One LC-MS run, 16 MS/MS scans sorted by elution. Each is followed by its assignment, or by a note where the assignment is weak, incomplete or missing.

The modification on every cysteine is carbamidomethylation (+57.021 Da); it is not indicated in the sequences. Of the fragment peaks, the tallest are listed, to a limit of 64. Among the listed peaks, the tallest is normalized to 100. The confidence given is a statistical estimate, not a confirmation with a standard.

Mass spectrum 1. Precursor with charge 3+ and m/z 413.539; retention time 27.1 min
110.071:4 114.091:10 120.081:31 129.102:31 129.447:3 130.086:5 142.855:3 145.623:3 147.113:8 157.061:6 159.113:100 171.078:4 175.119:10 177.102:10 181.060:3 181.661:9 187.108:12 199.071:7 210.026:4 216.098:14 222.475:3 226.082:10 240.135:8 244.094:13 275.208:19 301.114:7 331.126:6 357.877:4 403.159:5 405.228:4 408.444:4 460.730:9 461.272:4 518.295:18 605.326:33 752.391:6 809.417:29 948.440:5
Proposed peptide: SVNEGFSGGEKK (near certain)
Protein match: Probable conserved ATP-binding protein ABC transporter (Rv1463, O53154); Order not shown by the fragments: S1-V2, N3-E4, G9-E10
Annotation:
  120.08 F immonium
  129.10 y1-H2O
  130.09 y1-NH3
  147.11 y1
  159.11 a2
  187.11 b2
  216.10 internal NE-CO
  226.08 internal NE-H2O
  244.09 internal NE
  275.21 y2
  301.11 internal NEG
  331.13 internal SGGE
  460.73 y9-H2O^2
  461.27 y4
  518.30 y5
  605.33 y6
  752.39 y7
  809.42 y8

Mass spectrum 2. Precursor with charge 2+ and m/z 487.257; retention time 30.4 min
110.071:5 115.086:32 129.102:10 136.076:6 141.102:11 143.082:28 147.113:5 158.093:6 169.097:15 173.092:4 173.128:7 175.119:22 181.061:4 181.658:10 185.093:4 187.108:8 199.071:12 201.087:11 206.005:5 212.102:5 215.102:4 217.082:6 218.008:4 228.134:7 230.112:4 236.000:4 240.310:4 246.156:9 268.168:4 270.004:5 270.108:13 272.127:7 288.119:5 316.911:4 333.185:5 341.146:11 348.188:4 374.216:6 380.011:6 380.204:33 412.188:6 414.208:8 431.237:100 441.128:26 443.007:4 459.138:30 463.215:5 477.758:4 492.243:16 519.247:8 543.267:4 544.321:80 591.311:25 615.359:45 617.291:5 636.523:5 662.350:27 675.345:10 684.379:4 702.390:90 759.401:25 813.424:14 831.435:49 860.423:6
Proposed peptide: AAESALGQAR (near certain)
Protein match: UPF0603 protein Rv2345 (Rv2345, P9WFJ5); Order not shown by the fragments: none
Annotation:
  115.09 a2
  143.08 b2
  158.09 y1-NH3
  173.09 internal AE-CO
  175.12 y1
  199.07 internal ES-H2O
  201.09 internal AE
  217.08 internal ES
  246.16 y2
  270.11 internal AES-H2O
  272.13 b3
  288.12 internal AES
  341.15 b4-H2O
  374.22 y3
  412.19 b5-H2O
  414.21 y4-NH3
  431.24 y4
  544.32 y5
  615.36 y6
  684.38 y7-H2O
  702.39 y7
  813.42 y8-H2O
  831.44 y8
Likely interfering peptide: VDPAVETSR, 2+, precursor 487.25. Ions: b2 215.10, y4 492.24, y5 591.31, y6 662.35, y7 759.40

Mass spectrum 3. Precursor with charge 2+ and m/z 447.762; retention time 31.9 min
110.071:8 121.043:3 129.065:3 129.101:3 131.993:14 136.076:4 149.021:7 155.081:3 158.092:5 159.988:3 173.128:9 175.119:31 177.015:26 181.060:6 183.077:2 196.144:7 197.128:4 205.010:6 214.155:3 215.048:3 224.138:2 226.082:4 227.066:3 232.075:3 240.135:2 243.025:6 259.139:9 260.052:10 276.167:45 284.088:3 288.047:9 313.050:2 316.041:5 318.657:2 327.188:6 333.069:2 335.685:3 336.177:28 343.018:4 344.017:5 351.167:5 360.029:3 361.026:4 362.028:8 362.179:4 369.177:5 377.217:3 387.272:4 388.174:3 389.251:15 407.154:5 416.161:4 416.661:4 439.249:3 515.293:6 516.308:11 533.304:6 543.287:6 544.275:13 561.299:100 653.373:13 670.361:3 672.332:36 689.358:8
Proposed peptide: QIHEIVR (very likely)
Protein match: PPE family protein PPE41 (PPE41, Q79FE1); Order not shown by the fragments: Q1-I2, I5-V6
Annotation:
  110.07 H immonium
  158.09 y1-NH3
  175.12 y1
  214.16 a2
  224.14 b2-H2O
  327.19 y5^2
  362.18 b3-NH3
  387.27 y3
  439.25 prec-NH3^2
  516.31 y4
  653.37 y5

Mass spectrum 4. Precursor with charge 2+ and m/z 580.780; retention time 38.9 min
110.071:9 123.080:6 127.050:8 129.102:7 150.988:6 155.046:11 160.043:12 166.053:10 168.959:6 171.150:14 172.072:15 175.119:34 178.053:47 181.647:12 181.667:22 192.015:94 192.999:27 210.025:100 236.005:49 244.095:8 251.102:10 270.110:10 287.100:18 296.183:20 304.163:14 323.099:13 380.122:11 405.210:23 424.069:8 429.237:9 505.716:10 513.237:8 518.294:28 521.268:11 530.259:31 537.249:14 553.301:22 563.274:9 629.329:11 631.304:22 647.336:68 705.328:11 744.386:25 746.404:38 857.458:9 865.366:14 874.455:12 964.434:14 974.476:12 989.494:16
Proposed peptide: GNDQVEITER (near certain)
Protein match: Antitoxin VapB40 (vapB40, P9WFC3); Order not shown by the fragments: G1-N2
Annotation:
  155.05 b2-NH3
  172.07 b2
  175.12 y1
  287.10 b3
  304.16 y2
  405.21 y3
  518.29 y4
  629.33 y5-H2O
  647.34 y5
  746.40 y6
  874.46 y7
  989.49 y8

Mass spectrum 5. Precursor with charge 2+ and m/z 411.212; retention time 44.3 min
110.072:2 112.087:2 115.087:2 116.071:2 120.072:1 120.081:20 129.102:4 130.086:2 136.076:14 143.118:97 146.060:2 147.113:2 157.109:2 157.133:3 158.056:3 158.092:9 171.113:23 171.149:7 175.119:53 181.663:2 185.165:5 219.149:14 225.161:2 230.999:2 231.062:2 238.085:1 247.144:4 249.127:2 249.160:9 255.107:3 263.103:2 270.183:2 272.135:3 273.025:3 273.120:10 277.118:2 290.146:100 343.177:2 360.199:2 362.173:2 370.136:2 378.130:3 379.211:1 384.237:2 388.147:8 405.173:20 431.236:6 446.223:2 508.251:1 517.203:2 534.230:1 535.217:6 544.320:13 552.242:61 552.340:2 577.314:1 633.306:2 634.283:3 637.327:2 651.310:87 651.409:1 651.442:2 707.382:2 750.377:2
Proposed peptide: AVVFDDR (near certain)
Protein match: Probable fatty acid synthase Fas (Fatty acid synthetase) (fas, P95029); Order not shown by the fragments: none
Annotation:
  112.09 R-NH3 immonium
  120.08 F immonium
  143.12 a2
  157.11 y1-H2O
  158.09 y1-NH3
  171.11 b2
  175.12 y1
  219.15 internal VF-CO
  231.06 internal DD
  247.14 internal VF
  263.10 internal FD
  270.18 b3
  272.14 y2-H2O
  273.12 y2-NH3
  290.15 y2
  362.17 internal VFD
  378.13 internal FDD
  388.15 y3-NH3
  405.17 y3
  534.23 y4-H2O
  535.22 y4-NH3
  552.24 y4
  633.31 y5-H2O
  634.28 y5-NH3
  651.31 y5
  750.38 y6

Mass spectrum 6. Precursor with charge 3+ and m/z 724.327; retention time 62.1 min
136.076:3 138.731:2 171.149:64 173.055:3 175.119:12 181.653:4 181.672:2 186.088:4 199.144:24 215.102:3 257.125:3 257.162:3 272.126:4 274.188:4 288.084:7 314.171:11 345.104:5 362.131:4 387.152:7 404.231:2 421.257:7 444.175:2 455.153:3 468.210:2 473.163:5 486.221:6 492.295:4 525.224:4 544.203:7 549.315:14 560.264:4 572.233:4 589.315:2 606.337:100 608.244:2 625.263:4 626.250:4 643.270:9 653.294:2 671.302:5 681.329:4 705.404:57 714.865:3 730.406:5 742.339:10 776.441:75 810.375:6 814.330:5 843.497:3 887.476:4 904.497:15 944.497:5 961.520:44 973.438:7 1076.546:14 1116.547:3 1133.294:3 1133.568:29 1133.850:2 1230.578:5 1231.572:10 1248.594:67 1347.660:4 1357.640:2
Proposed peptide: VCSHLGCPSSLYEQQSYR (very likely)
Protein match: Cytochrome bc1 complex Rieske iron-sulfur subunit (qcrA, P9WH23); Order not shown by the fragments: V1-C7, P8-L11, Q14-Y17
Annotation:
  136.08 Y immonium
  175.12 y1
  681.33 y5
  810.38 y6
  814.33 b7
  973.44 y7
  1357.64 y11
Likely interfering peptide: VVDGDGQAVGGAFVR, 2+, precursor 723.87. Ions: b2 199.14, y2 274.19, b3 314.17, y3 421.26, b5 486.22, y4 492.30, y5 549.32, y6 606.34, b7 671.30, y7 705.40, b8 742.34, y8 776.44, y9 904.50, y10 961.52, y11 1076.55, y12 1133.57, y13 1248.59, y14 1347.66

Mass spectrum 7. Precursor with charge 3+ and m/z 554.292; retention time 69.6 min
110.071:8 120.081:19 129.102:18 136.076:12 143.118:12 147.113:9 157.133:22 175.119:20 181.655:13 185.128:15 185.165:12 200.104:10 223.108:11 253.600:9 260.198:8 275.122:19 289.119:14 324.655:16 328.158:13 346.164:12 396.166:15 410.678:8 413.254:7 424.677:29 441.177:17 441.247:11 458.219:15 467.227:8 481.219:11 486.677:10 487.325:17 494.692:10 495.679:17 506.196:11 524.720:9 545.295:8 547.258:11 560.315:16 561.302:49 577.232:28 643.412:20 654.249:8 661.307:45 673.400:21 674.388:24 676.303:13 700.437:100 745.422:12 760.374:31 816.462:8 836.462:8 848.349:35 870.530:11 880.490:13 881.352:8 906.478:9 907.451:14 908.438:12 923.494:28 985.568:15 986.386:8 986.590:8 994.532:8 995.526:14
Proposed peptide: AHHCAVDGLGGVNLIK (near certain)
Protein match: Putative diacyglycerol O-acyltransferase Rv2285 (Rv2285, P9WKB5); Order not shown by the fragments: A1-H3, G11-V12, N13-L14
Annotation:
  110.07 H immonium
  129.10 y1-H2O
  147.11 y1
  253.60 b4^2
  260.20 y2
  289.12 b5^2
  346.16 b3
  396.17 b7^2
  424.68 b8^2
  481.22 b9^2
  487.33 y4
  506.20 b4
  577.23 b5
  643.41 y6
  676.30 b6
  700.44 y7
  848.35 b8
  985.57 y10

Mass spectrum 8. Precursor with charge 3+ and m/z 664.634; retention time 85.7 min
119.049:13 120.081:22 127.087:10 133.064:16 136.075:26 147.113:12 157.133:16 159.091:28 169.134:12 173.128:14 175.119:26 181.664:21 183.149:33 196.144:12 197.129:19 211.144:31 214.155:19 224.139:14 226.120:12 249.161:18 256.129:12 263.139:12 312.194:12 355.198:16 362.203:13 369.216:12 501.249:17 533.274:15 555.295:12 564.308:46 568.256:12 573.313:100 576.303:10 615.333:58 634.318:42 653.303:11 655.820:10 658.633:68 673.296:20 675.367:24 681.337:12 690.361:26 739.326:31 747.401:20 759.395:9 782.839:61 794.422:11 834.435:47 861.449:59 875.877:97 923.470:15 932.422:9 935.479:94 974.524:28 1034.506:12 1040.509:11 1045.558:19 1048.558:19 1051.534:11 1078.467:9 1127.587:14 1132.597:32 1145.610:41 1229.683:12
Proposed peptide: QLWSGDRVDFDGDYYR (near certain)
Protein match: F420-dependent glucose-6-phosphate dehydrogenase (fgd1, P9WNE1); Order not shown by the fragments: G5-D6, R7-D11, G12-D13
Annotation:
  120.08 F immonium
  136.08 Y immonium
  159.09 W immonium
  175.12 y1
  214.16 a2
  224.14 b2-H2O
  501.25 y3
  653.30 y10^2
  658.63 prec-H2O^3
  673.30 y5
  739.33 y12^2
  782.84 y13^2
  875.88 y14^2
  932.42 y15^2

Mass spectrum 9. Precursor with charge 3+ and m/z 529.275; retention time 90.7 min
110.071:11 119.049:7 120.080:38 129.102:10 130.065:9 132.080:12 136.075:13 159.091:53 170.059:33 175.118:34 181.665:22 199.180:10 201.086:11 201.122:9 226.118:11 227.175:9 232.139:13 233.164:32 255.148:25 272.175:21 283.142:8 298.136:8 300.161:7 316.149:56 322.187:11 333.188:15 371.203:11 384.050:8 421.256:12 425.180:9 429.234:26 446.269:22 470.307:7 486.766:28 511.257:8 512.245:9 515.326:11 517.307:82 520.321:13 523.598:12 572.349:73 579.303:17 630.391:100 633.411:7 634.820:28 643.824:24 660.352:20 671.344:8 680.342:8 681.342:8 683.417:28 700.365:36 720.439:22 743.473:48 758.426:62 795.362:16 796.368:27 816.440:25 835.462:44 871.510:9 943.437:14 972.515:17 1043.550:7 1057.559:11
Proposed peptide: WLENAHDSLVVFR (near certain)
Protein match: carbonic anhydrase (Rv3273, P96878); Order not shown by the fragments: none
Annotation:
  110.07 H immonium
  120.08 F immonium
  159.09 W immonium
  175.12 y1
  272.18 a2
  322.19 y2
  421.26 y3
  425.18 b7-NH3^2
  486.77 y8^2
  520.32 y4
  523.60 prec-NH3^3
  579.30 y10^2
  633.41 y5
  634.82 y11-H2O^2
  643.82 y11^2
  700.37 y12^2
  720.44 y6
  835.46 y7
  972.52 y8
  1043.55 y9
Likely interfering peptide: SDLLIALGTR, 2+, precursor 529.81. Ions: b3 316.15, y3 333.19, b4 429.23, y4 446.27, y5 517.31, y6 630.39, y7 743.47

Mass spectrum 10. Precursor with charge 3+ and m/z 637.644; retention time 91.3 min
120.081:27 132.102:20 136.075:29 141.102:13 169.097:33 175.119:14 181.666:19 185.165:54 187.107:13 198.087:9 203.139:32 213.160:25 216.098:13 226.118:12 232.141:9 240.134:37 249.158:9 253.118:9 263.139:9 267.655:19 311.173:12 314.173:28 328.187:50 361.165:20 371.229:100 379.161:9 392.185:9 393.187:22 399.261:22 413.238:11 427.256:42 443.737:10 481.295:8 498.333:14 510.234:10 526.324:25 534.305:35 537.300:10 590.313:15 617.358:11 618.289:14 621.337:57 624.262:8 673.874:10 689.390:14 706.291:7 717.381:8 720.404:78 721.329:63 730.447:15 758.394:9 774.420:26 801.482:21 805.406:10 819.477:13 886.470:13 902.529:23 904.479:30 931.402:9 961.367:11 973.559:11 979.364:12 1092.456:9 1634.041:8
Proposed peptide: GMSGLEDSSDLVVSPYVR (very likely)
Protein match: Inosine-5'-monophosphate dehydrogenase (guaB, P9WKI7); Order not shown by the fragments: G1-D10, P15-V17
Annotation:
  136.08 Y immonium
  175.12 y1
  267.66 y4^2
  311.17 y5^2
  399.26 internal LVVS
  534.31 y4
  621.34 y5
  720.40 y6
  819.48 y7
  961.37 b10-H2O
  979.36 b10
  1092.46 b11
Likely interfering peptide: LVDVVYSQPAAL, 2+, precursor 637.85. Ions: y1 132.10, y2 203.14, b2 213.16, b3 328.19, y4 371.23, b4 427.26, b5 526.32, b6 689.39, b8 904.48

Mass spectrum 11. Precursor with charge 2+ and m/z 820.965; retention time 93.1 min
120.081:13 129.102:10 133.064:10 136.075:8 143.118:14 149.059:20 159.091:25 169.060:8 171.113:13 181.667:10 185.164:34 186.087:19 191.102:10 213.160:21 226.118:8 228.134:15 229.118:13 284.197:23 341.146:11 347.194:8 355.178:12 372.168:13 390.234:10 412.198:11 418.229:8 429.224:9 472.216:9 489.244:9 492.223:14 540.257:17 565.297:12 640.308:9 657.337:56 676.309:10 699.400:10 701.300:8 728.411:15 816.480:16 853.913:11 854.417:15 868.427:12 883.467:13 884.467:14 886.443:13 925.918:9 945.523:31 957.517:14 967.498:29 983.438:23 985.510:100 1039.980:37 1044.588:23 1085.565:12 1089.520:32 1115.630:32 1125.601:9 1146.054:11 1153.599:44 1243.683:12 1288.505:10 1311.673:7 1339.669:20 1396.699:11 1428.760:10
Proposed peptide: LVGQQAVEAELLATAK (very likely)
Protein match: DNA polymerase III subunit delta' (Rv3644c, O06363); Order not shown by the fragments: L1-V2, G3-Q4, A9-L12, A13-K16
Annotation:
  129.10 y1-H2O
  185.16 a2
  213.16 b2
  390.23 y4
  728.41 y7-NH3
  816.48 y8
  945.52 y9
  1044.59 y10
  1115.63 y11
  1243.68 y12
  1428.76 y14
Likely interfering peptide: EQPHPSPIVPAWGQV, 2+, precursor 821.42. Ions: y4 489.24, b4 492.22, y6 657.34, b8 886.44, b9 985.51, b11 1153.60, b12 1339.67, b13 1396.70

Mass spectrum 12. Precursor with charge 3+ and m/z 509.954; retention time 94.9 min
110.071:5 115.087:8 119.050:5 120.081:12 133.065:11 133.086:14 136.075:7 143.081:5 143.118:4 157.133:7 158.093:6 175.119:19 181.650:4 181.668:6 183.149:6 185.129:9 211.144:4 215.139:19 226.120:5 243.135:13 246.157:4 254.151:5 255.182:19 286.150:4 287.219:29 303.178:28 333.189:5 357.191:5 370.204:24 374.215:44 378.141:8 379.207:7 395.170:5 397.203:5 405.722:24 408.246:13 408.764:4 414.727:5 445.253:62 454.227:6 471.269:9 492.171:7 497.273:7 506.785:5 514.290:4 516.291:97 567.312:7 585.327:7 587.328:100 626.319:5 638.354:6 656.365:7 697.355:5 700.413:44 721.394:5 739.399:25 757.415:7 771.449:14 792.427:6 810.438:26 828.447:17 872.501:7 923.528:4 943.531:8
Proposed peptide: LEGTLAATALAAAAGAR (near certain)
Protein match: Inactive dihydropteroate synthase 2 (folP2, P9WNC9); Order not shown by the fragments: L1-E2, G3-L5
Annotation:
  115.09 internal AA-CO
  143.08 internal AA
  157.13 internal LA-CO
  158.09 y1-NH3
  175.12 y1
  185.13 internal LA
  215.14 a2
  243.14 b2
  246.16 y2
  286.15 y3-NH3
  303.18 y3
  357.19 y4-NH3
  374.22 y4
  445.25 y5
  514.29 b5
  516.29 y6
  567.31 b6-H2O
  585.33 b6
  587.33 y7
  638.35 b7-H2O
  656.37 b7
  700.41 y8
  739.40 b8-H2O
  757.42 b8
  771.45 y9
  810.44 b9-H2O
  828.45 b9
  872.50 y10
  923.53 b10-H2O
  943.53 y11

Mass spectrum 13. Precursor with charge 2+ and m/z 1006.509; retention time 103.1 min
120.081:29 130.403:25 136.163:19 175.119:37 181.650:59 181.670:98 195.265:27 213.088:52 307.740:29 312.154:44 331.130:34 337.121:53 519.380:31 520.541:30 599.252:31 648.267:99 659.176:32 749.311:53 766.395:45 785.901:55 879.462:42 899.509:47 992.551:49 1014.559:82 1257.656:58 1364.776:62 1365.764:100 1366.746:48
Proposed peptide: TRPGPAADIIASLTPDVCSA (very likely)
Protein match: Probable nitronate monooxygenase (Rv2781c, I6X5C5); Order not shown by the fragments: T1-D8, A11-L13, P15-V17, C18-A20
Annotation:
  312.15 internal PDV
  337.12 y3
  648.27 y6
  749.31 y7
  766.40 b8
  879.46 b9
  992.55 b10
  1364.78 b14

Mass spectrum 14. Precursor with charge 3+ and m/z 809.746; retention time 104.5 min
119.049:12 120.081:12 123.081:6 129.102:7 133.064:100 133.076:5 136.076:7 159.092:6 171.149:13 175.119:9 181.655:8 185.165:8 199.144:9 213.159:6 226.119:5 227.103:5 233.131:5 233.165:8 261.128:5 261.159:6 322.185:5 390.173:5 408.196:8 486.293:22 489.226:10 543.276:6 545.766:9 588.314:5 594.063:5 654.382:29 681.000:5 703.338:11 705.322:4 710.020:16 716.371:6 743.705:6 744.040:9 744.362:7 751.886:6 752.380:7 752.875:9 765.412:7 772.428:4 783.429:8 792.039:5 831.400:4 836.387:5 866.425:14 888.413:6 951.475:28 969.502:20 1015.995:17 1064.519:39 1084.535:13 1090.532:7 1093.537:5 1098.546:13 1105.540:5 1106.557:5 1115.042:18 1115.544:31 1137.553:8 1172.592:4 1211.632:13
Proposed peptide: VVTPEGINDELRPWMTMSVPR (very likely)
Protein match: Ligand-binding SRPBCC domain-containing protein (Rv1443c, O06816); Order not shown by the fragments: G6-I7, N8-D9, E10-P20
Annotation:
  159.09 W immonium
  171.15 a2
  175.12 y1
  199.14 b2
  710.02 y18^3
  751.89 y12^2
  866.43 y14^2
  951.48 y16^2
  1016.00 y17^2
  1064.52 y18^2
  1115.04 y19^2
  1115.54 y19^2 iso1
Likely interfering peptide: LFM(+15.99)LEWEPAPLEK, 2+, precursor 809.91. Ions: b2 261.16, b3 408.20, y4 486.29, y6 654.38, y7 783.43, y8 969.50, y9 1098.55, y10 1211.63

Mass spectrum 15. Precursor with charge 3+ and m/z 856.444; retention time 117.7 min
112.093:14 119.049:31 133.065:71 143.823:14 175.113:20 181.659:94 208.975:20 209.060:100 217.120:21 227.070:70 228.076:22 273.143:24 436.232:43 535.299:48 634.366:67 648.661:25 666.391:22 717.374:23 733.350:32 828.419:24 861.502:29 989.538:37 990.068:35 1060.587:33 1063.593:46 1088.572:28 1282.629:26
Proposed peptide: LLDDEFLEIQAGYAQNIVVGFGR (very likely)
Protein match: Biotin-dependent acetyl-/propionyl-coenzyme A carboxylase beta5 subunit (accD5, P9WQH7); Order not shown by the fragments: L1-F6, L7-I9, Q10-Y13, N16-I17, G20-R23
Annotation:
  436.23 y4
  535.30 y5
  634.37 y6
  733.35 b6
  828.42 b7-H2O
  861.50 y8
  989.54 y9
  1060.59 y10
  1088.57 b9

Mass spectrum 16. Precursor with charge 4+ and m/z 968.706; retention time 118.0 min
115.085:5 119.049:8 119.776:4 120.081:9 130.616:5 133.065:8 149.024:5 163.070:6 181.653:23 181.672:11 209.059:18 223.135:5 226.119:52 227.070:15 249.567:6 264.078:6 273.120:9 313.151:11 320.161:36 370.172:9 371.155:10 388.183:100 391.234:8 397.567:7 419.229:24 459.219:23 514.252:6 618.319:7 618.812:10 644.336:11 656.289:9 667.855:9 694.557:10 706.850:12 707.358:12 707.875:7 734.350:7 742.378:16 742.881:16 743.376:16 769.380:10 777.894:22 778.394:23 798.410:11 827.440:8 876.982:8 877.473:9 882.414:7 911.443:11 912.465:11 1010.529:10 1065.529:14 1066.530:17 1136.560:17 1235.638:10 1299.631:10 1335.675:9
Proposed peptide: TAFVPQPGPSTSEIAAVVAELSDGAGAQEETDSAEAPQSG (toss-up)
Annotation:
  120.08 F immonium
  163.07 y2
  273.12 y3-H2O
  313.15 internal PQS
  320.16 b3
  370.17 y4-H2O
  371.16 y4-NH3
  388.18 y4
  391.23 a4
  419.23 b4
  459.22 y5
  644.34 b6
  798.41 b8
  877.47 b9-H2O
  1065.53 b11-H2O
  1066.53 b11-NH3
  1299.63 b13

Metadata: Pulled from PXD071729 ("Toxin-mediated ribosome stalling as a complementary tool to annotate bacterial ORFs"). The sample material stems from Mycobacterium tuberculosis H37Rv. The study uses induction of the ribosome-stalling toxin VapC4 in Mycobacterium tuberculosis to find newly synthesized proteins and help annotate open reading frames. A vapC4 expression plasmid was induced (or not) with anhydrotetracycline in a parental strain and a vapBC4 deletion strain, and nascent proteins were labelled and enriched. The protein sample was treated with trypsin for digestion. Instrument | Orbitrap Eclipse.